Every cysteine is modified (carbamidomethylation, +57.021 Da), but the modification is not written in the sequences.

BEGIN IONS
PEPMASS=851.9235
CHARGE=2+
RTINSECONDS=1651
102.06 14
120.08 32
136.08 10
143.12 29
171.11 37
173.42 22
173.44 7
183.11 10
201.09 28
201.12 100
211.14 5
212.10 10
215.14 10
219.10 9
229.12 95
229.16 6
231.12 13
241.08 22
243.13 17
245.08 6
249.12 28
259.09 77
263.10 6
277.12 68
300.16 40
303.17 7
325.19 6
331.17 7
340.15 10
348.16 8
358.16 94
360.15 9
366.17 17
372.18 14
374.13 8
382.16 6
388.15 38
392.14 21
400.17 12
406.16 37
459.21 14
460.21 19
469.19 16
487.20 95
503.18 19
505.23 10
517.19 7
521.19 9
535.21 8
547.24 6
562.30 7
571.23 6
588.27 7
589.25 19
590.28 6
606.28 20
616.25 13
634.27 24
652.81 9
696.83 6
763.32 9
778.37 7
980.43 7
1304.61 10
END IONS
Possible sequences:
1) AVEVPNLSDSEWQTK: low, 55%
Precursor neutral mass: 1701.832 Da
What each peak is: imm. E (102.06) | a2 (143.12) | b2 (171.11) | b3 (300.16) | y4 (562.30) | y11++ (652.81) | y6 (778.37) | y8 (980.43) | y11 (1304.61)

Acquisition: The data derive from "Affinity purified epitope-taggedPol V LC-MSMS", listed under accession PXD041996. The sample was obtained from Arabidopsis thaliana. RNA polymerase V was affinity purified from an Arabidopsis thaliana T87 cell line stably expressing FLAG-tagged NRPE1 and analysed by LC-MS/MS to confirm its subunit composition, supporting a cryo-EM structure of the Pol V elongation complex bound to KTF1. A single run was acquired. Recorded for this sample: strain: T87 cell line; material: cultured cells; genotype: stably expressing 3xFLAG-10xHis-NRPE1 and GFP; extract: anti-FLAG affinity purified Pol V complex; medium: JPL3 medium. Peptides were produced with trypsin as the protease. These are HCD spectra acquired on Q Exactive.